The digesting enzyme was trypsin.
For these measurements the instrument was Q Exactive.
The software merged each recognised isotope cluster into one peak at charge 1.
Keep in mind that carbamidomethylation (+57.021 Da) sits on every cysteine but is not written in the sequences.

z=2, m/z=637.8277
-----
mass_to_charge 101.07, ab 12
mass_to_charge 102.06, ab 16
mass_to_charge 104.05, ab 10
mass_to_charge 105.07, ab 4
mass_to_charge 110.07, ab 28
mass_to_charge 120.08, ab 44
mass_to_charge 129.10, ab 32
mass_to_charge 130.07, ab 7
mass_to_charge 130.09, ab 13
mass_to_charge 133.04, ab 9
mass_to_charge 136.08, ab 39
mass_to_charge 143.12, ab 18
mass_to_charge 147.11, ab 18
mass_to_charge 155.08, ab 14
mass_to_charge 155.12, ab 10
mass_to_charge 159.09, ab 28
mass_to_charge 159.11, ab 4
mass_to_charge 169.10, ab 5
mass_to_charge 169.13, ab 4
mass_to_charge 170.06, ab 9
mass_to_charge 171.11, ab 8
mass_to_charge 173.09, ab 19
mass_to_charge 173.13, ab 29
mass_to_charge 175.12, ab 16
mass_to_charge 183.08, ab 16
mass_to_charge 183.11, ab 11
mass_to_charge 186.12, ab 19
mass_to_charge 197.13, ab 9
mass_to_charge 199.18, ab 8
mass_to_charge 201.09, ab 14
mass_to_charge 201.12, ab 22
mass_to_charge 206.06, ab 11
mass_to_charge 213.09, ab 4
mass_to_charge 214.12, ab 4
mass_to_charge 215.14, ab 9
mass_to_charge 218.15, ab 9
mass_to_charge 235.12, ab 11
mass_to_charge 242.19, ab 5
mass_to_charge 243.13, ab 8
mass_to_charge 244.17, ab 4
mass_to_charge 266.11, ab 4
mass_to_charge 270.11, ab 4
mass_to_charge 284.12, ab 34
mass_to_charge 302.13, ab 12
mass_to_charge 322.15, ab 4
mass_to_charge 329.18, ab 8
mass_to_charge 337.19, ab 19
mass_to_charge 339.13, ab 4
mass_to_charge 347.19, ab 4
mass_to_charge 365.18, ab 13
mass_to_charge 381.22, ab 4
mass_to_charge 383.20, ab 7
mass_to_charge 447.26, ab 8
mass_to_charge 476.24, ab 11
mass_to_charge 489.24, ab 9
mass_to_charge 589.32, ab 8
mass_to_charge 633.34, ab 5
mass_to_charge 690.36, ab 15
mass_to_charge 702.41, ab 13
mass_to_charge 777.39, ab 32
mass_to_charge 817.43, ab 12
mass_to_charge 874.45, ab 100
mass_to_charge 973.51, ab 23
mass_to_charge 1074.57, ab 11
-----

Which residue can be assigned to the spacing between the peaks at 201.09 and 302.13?
The spacing comes out at 101.04. That corresponds to threonine (T), residue mass 101.05.

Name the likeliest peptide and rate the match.
1) EATVGDLLEEAK: confident

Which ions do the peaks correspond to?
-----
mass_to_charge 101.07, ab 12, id ?
mass_to_charge 102.06, ab 16, id a(1)
mass_to_charge 104.05, ab 10, id ?
mass_to_charge 105.07, ab 4, id ?
mass_to_charge 110.07, ab 28, id ?
mass_to_charge 120.08, ab 44, id ?
mass_to_charge 129.10, ab 32, id y(1)-H2O
mass_to_charge 130.07, ab 7, id ?
mass_to_charge 130.09, ab 13, id y(1)-NH3
mass_to_charge 133.04, ab 9, id ?
mass_to_charge 136.08, ab 39, id ?
mass_to_charge 143.12, ab 18, id ?
mass_to_charge 147.11, ab 18, id y(1)
mass_to_charge 155.08, ab 14, id ?
mass_to_charge 155.12, ab 10, id ?
mass_to_charge 159.09, ab 28, id ?
mass_to_charge 159.11, ab 4, id ?
mass_to_charge 169.10, ab 5, id ?
mass_to_charge 169.13, ab 4, id ?
mass_to_charge 170.06, ab 9, id ?
mass_to_charge 171.11, ab 8, id ?
mass_to_charge 173.09, ab 19, id a(2)
mass_to_charge 173.13, ab 29, id ?
mass_to_charge 175.12, ab 16, id ?
mass_to_charge 183.08, ab 16, id b(2)-H2O
mass_to_charge 183.11, ab 11, id ?
mass_to_charge 186.12, ab 19, id ?
mass_to_charge 197.13, ab 9, id ?
mass_to_charge 199.18, ab 8, id ?
mass_to_charge 201.09, ab 14, id b(2)
mass_to_charge 201.12, ab 22, id y(2)-NH3
mass_to_charge 206.06, ab 11, id ?
mass_to_charge 213.09, ab 4, id ?
mass_to_charge 214.12, ab 4, id ?
mass_to_charge 215.14, ab 9, id internal LE-CO
mass_to_charge 218.15, ab 9, id y(2)
mass_to_charge 235.12, ab 11, id ?
mass_to_charge 242.19, ab 5, id ?
mass_to_charge 243.13, ab 8, id internal LE
mass_to_charge 244.17, ab 4, id ?
mass_to_charge 266.11, ab 4, id ?
mass_to_charge 270.11, ab 4, id ?
mass_to_charge 284.12, ab 34, id b(3)-H2O
mass_to_charge 302.13, ab 12, id b(3)
mass_to_charge 322.15, ab 4, id ?
mass_to_charge 329.18, ab 8, id y(3)-H2O
mass_to_charge 337.19, ab 19, id ?
mass_to_charge 339.13, ab 4, id ?
mass_to_charge 347.19, ab 4, id y(3)
mass_to_charge 365.18, ab 13, id ?
mass_to_charge 381.22, ab 4, id ?
mass_to_charge 383.20, ab 7, id b(4)-H2O
mass_to_charge 447.26, ab 8, id ?
mass_to_charge 476.24, ab 11, id y(4)
mass_to_charge 489.24, ab 9, id ?
mass_to_charge 589.32, ab 8, id y(5)
mass_to_charge 633.34, ab 5, id ?
mass_to_charge 690.36, ab 15, id ?
mass_to_charge 702.41, ab 13, id y(6)
mass_to_charge 777.39, ab 32, id ?
mass_to_charge 817.43, ab 12, id y(7)
mass_to_charge 874.45, ab 100, id y(8)
mass_to_charge 973.51, ab 23, id y(9)
mass_to_charge 1074.57, ab 11, id y(10)
-----